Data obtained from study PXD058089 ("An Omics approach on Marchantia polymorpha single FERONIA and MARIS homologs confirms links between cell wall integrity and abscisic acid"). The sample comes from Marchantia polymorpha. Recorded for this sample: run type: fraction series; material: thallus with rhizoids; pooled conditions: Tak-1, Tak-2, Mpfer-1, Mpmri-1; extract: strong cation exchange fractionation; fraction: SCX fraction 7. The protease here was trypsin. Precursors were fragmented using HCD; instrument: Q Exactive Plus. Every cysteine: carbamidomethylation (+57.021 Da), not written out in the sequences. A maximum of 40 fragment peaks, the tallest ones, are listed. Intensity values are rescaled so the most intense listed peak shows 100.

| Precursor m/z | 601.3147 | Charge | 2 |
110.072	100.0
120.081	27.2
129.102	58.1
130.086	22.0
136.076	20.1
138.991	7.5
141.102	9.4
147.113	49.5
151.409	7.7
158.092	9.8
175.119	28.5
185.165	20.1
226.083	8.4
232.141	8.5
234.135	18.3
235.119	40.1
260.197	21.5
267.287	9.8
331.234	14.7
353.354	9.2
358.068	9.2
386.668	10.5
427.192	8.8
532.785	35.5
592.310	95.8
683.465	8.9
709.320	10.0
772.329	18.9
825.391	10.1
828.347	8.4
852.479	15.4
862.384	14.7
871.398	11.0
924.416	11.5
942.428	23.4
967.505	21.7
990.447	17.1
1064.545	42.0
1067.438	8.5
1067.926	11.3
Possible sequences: {"HPDSTYAVALK": "near certain"}
Precursor mass error: +0.8 ppm | Cleavages seen: 7 of 10 | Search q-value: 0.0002 | Species: Marchantia polymorpha | Neutral mass: 1200.615 Da
Assigned peaks: 110.072 = immonium H; 129.102 = y1-H2O; 130.086 = y1-NH3; 136.076 = immonium Y; 147.113 = y1; 235.119 = b2; 260.197 = y2; 331.234 = y3; 386.668 = b7(2+); 427.192 = b8-H2O(2+); 532.785 = y10(2+); 592.310 = prec-H2O(2+); 772.329 = b7; 852.479 = y8; 871.398 = b8; 924.416 = b9-H2O; 942.428 = b9; 967.505 = y9